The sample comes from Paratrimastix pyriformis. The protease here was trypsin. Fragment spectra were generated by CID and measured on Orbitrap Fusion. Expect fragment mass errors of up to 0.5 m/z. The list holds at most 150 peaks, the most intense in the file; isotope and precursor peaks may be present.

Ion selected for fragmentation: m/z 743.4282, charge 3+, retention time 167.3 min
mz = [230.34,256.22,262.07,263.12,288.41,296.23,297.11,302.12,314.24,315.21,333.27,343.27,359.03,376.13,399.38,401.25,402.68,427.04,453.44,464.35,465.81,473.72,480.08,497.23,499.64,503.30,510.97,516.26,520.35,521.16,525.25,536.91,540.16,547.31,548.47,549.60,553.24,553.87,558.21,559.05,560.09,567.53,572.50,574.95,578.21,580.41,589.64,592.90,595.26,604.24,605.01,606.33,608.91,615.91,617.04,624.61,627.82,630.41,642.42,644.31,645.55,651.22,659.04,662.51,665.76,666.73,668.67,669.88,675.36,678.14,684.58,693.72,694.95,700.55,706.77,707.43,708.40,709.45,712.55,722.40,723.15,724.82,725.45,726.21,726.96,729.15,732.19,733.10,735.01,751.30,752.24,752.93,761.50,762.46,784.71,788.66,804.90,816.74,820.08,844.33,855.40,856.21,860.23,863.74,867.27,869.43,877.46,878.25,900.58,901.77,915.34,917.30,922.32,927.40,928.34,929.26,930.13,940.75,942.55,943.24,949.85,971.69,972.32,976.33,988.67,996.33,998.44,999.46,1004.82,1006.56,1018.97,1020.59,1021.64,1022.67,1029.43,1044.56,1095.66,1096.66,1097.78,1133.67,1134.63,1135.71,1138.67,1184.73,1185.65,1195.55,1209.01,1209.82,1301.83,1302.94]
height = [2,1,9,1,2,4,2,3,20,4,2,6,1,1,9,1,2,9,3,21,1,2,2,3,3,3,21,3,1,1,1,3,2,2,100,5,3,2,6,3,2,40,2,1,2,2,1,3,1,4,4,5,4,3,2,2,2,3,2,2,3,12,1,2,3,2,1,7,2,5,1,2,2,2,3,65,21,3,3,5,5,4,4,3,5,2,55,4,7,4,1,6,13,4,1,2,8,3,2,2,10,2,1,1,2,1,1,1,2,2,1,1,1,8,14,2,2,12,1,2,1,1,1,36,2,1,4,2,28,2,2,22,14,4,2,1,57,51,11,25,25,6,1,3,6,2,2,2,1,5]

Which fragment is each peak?
y9++ = 548.47, b5+ = 707.43, y9+ = 1095.66, b9++ = 567.53, b9+ = 1133.67, b8+ = 1020.59, y7++ = 464.35, b5+ M+1 = 708.40, b8++ = 510.97, b8+ M+1 = 1021.64, y13++ = 761.50, b11++ = 651.22, y7+ = 927.40, b1+ = 343.27, y10++ = 605.01, y8+ = 998.44, b10++ = 615.91, b3+ = 497.23, y4+ = 516.26, y8+ M+1 = 999.46

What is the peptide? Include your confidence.
(tmt)-LPGPIPTDIPAPWQDLIR
ID confidence: 99%

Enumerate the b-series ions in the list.
b1, b3, b5, b8, b9, b10 and b11.

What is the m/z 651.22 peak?
Assignment for m/z 651.22: b11++, i.e. the first 11 residues (LPGPIPTDIPA), charge 2+.